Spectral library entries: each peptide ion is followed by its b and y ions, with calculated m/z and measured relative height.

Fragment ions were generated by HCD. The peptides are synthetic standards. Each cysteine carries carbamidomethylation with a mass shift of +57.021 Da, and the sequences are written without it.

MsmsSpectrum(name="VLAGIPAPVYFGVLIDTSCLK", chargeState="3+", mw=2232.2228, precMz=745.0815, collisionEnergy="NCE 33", msms={147.113: (0.71, "y1"), 213.160: (0.22, "b2"), 260.197: (0.27, "y2"), 341.218: (0.30, "b4"), 454.302: (0.16, "b5"), 723.334: (0.64, "y6"), 836.418: (0.87, "y7"), 1048.571: (0.29, "y9"), 1105.592: (1.00, "y10"), 1252.661: (0.12, "y11")})

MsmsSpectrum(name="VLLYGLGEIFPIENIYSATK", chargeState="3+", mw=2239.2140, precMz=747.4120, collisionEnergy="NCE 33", msms={147.113: (0.17, "y1"), 213.160: (0.45, "b2"), 326.244: (0.16, "b3"), 406.230: (0.31, "y4"), 568.303: (0.39, "y10++"), 569.293: (0.37, "y5"), 641.838: (0.16, "y11++"), 796.420: (0.32, "y7"), 845.477: (0.51, "b8"), 925.463: (0.55, "y8"), 958.561: (0.12, "b9"), 1038.547: (0.27, "y9"), 1135.599: (1.00, "y10"), 1282.668: (0.28, "y11")})

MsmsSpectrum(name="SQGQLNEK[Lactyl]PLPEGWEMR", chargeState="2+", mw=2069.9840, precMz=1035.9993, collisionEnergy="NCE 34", msms={175.119: (0.31, "y1"), 216.098: (0.19, "b2"), 273.119: (0.07, "b3"), 306.159: (0.11, "y2"), 401.178: (0.07, "b4"), 678.303: (0.16, "y5"), 904.398: (0.46, "y7"), 1017.482: (0.10, "y8"), 1114.535: (1.00, "y9"), 1314.651: (0.24, "y10"), 1443.694: (0.10, "y11"), 1557.737: (0.18, "y12"), 1670.821: (0.08, "y13")})

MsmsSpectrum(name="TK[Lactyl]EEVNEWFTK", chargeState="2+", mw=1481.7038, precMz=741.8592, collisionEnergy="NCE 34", msms={147.113: (0.31, "y1"), 248.160: (0.33, "y2"), 302.171: (0.85, "b2"), 330.166: (0.16, "b5++"), 395.229: (0.49, "y3"), 431.214: (0.35, "b3"), 560.256: (0.13, "b4"), 581.308: (0.32, "y4"), 710.351: (0.16, "y5"), 824.394: (0.41, "y6"), 902.410: (0.07, "b7"), 923.462: (0.30, "y7"), 1052.505: (0.43, "y8"), 1181.547: (1.00, "y9")})